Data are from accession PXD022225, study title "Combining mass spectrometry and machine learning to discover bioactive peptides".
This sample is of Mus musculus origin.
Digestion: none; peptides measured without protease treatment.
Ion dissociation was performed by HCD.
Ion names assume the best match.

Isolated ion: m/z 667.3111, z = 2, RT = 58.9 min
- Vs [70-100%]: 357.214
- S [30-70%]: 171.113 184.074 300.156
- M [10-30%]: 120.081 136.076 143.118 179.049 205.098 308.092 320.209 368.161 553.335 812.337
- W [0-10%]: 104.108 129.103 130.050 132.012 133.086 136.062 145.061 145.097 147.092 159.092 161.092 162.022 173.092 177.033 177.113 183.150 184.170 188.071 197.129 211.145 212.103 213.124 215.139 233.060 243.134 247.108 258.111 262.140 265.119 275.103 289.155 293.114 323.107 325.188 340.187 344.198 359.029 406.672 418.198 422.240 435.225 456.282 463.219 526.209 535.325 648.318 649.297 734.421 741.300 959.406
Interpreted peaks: F immonium 120.08 | y2 161.09 | y3 262.14 | y4-18 357.21 | b7^2+ 406.67 | b4 526.21 | b6 741.30 | b7 812.34 | b8 959.41
Possible sequences:
  (ac)-MNHTSQAFITAA (prob. 0.90)
Chemical formula: C57H88N16O19S
Mass error: -4.2 ppm
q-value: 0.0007
Protein match: Interferon-induced transmembrane protein 3 (Ifitm3, Q9CQW9)
Position in protein: 1-12
Protein's organism: Mus musculus
Order not fixed by the main ion series: M1-T4, S5-Q6